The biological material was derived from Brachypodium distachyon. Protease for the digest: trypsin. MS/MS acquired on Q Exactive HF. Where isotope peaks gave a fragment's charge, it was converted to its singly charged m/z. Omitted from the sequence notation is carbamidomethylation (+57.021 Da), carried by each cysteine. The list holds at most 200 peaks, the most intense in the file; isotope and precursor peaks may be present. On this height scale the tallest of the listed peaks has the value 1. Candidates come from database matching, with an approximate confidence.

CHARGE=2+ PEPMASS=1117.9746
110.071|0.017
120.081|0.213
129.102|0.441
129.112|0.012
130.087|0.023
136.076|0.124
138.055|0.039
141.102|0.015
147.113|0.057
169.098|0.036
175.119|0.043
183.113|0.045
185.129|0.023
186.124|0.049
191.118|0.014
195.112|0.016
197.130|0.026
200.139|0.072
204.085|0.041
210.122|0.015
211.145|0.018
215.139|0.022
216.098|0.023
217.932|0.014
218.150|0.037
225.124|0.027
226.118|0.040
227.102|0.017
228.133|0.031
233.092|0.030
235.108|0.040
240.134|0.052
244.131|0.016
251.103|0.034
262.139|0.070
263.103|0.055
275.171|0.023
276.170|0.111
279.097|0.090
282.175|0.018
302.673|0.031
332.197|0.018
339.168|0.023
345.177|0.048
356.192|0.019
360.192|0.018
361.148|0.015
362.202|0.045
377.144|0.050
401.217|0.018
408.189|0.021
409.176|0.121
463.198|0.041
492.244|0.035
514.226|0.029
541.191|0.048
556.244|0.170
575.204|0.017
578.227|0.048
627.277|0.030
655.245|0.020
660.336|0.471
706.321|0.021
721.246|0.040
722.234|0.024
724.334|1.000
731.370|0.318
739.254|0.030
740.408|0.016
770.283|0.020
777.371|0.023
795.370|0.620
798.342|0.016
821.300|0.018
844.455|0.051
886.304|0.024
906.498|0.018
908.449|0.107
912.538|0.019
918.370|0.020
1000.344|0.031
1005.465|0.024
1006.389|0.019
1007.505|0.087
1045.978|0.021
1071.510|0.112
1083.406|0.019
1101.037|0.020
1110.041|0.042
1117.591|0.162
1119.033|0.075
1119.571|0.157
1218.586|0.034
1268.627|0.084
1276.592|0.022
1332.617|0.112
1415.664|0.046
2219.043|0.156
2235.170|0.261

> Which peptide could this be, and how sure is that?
{"YDFDNTM(ox)GGFYIAPAFM(ox)DK": "99%"}

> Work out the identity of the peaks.
120.081 is immonium F | 129.102 is y1-H2O | 130.087 is y1-NH3 | 136.076 is immonium Y | 141.102 is int. AP-CO | 147.113 is y1 | 169.098 is int. AP | 185.129 is int. IA | 216.098 is int. NT | 235.108 is int. DF-CO | 240.134 is int. APA | 244.131 is y2-H2O | 251.103 is a2 | 262.139 is y2 | 263.103 is int. DF | 279.097 is b2 | 345.177 is y3-CH4SO | 377.144 is int. FDN | 409.176 is y3 | 463.198 is int. PAFM(ox) | 492.244 is y4-CH4SO | 541.191 is b4 | 556.244 is y4 | 578.227 is int. PAFM(ox)D | 627.277 is y5 | 660.336 is y6-CH4SO | 706.321 is y6-H2O | 724.334 is y6 | 731.370 is y7-CH4SO | 739.254 is b6-NH3 | 795.370 is y7 | 844.455 is y8-CH4SO | 908.449 is y8 | 1000.344 is b9-NH3 | 1071.510 is y9 | 1218.586 is y10 | 1268.627 is y12-CH4SO | 1332.617 is y12 | 1415.664 is y13-CH4SO

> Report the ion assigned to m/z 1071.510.
You are looking at y9 at m/z 1071.510, which corresponds to the last 9 residues (YIAPAFMDK), charge 1+.

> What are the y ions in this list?
y1, y2, y3, y4, y5, y6, y7, y8, y9, y10 and y12.